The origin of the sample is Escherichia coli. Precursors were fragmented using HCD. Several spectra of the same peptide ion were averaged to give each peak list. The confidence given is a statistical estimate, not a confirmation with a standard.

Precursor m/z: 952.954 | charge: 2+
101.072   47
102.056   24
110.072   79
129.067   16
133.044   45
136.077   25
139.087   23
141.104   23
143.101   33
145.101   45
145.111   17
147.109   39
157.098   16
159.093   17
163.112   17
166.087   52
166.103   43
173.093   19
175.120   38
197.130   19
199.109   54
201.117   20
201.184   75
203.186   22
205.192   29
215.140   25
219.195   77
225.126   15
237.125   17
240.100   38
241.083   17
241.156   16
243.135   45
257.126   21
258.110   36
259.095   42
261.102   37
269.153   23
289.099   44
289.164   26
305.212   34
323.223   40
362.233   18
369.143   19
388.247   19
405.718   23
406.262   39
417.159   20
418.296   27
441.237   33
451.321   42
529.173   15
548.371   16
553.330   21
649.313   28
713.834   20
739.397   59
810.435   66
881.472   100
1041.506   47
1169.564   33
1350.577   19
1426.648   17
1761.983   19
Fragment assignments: 166.087 [y(1)]; 237.125 [y(2)]; 406.262 [b(1)]; 553.330 [b(2)]; 739.397 [b(4)]; 810.435 [b(5)]; 881.472 [b(6)]; 1041.506 [b(7)]; 1169.564 [b(8)]; 240.100 [int(GEA-H2O)]; 258.110 [int(GEA)]; 417.159 [int(C[+57.0215]QQ)]; 101.072 [Q immonium]; 102.056 [E immonium]; 133.044 [C(cam) immonium]; 305.212 [whole tag]
Proposed peptides: {"[+304.2054]-TFGEAAC[+57.0215]QQELEAF": "confident, 99%"}
Chemical formula: C76[13C]7H125N20[15N]O28S; Calculated mass: 1903.8929 Da; Bonds covered: 9 of 13; Protein match: Adenosine deaminase (add, P22333); Species: Escherichia coli